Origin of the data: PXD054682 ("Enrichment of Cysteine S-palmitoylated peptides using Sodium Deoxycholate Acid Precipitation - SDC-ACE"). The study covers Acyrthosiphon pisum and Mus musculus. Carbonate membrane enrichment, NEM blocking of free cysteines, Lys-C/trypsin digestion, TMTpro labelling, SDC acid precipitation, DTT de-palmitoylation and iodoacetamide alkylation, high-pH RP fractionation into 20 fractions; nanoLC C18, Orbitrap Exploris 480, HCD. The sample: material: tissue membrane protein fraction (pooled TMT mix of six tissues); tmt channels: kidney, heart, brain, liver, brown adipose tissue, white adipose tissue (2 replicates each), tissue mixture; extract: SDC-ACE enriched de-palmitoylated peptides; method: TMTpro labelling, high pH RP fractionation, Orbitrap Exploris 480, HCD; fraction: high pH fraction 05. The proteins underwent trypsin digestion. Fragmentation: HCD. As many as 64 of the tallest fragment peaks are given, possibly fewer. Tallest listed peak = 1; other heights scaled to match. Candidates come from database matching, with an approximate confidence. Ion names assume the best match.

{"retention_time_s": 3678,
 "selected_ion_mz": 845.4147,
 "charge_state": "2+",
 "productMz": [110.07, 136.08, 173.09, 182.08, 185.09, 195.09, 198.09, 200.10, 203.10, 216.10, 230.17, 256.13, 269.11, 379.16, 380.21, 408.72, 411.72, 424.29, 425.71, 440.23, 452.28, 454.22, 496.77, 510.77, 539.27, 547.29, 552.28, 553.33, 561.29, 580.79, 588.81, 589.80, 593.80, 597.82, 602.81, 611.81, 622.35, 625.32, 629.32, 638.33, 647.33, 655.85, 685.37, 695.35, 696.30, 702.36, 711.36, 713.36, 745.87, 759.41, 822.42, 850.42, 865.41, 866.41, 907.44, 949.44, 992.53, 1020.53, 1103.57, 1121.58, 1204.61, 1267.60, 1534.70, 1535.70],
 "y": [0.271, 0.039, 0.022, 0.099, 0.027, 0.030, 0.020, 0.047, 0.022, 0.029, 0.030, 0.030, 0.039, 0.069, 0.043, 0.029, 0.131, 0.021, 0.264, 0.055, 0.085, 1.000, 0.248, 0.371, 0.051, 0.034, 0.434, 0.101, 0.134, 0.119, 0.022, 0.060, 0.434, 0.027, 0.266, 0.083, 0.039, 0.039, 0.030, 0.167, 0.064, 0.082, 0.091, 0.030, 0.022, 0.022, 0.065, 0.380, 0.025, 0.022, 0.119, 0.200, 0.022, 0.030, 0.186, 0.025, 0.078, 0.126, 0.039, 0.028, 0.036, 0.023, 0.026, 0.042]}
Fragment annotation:
182.08  y1
269.11  y2
452.28  b1
553.33  b2
713.36  b3
850.42  b4
907.44  b5
1020.53  b6
510.77  b6^2
1121.58  b7
561.29  b7^2
611.81  b8^2
647.33  b9^2
711.36  b10^2
379.16  y3-H2O
695.35  b3-H2O
1103.57  b7-H2O
552.28  b7-H2O^2
1204.61  b8-H2O
602.81  b8-H2O^2
638.33  b9-H2O^2
702.36  b10-H2O^2
745.87  b11-H2O^2
424.29  a1
685.37  a3
822.42  a4
992.53  a6
173.09  internal TA
185.09  internal TT-H2O
195.09  internal HG
198.09  internal QS-H2O
200.10  internal AQ
203.10  internal TT
216.10  internal QS
110.07  imm(H)
136.08  imm(Y)
Possible sequences:
1. [TMTpro]-FTC[Carbamidomethyl]HGLTTAQSY [0.99]
Modified residues: a TMTpro tag on the N-terminus and carbamidomethylation on C3
Elemental formula: C68[13C]7H113N17[15N]2O23S
Theoretical neutral mass: 1688.8153 Da
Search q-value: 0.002
Taxon: Mus musculus
Observed mass: 1688.815 Da
Specificity: one end was not made by the enzyme
Stretches of unproven order: none